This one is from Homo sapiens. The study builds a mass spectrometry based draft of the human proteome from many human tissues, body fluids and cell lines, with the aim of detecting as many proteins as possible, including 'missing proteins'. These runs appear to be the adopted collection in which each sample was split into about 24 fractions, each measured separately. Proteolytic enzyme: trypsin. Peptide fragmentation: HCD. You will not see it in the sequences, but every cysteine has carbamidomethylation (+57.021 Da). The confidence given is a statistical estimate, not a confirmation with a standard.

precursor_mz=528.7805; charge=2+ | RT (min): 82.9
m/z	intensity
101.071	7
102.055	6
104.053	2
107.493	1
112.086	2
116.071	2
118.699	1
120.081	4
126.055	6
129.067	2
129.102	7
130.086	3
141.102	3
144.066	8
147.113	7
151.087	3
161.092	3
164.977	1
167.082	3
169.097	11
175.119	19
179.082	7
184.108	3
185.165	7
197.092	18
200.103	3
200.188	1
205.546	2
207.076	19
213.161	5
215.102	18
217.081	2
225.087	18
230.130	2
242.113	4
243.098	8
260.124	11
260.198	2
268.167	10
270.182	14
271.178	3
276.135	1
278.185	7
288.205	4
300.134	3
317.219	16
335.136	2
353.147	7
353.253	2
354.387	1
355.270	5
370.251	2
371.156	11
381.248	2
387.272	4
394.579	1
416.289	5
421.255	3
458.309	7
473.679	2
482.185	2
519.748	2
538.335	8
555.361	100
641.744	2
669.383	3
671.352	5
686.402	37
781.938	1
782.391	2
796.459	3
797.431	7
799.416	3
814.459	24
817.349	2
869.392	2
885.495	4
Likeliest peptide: (ac)-EAQMPAVIR
Reliability: almost certain, 99%
Chemical formula: C45H77N13O14S
Theoretical neutral mass: 1055.5434 Da
Backbone bonds with an ion: 8 of 8
Protein: Bile salt-activated lipase (CEL, P19835)
Precursor neutral mass: 1055.546 Da
Residues whose order the peaks leave open: none
Peak identities:
- imm Q, 101.071
- imm E, 102.055
- imm M, 104.053
- imm R-NH3, 112.086
- int. PA-CO, 141.102
- a1, 144.066
- int. PA, 169.097
- y1, 175.119
- int. VI-CO, 185.165
- int. AQ, 200.103
- int. VI, 213.161
- a2, 215.102
- b2-H2O, 225.087
- b2, 243.098
- int. PAV, 268.167
- y2-NH3, 271.178
- y5++, 278.185
- y2, 288.205
- b3-H2O, 353.147
- b3, 371.156
- int. PAVI, 381.248
- y3, 387.272
- y4, 458.309
- y5-NH3, 538.335
- y5, 555.361
- y6, 686.402
- y7-NH3, 797.431
- y7, 814.459
- y8, 885.495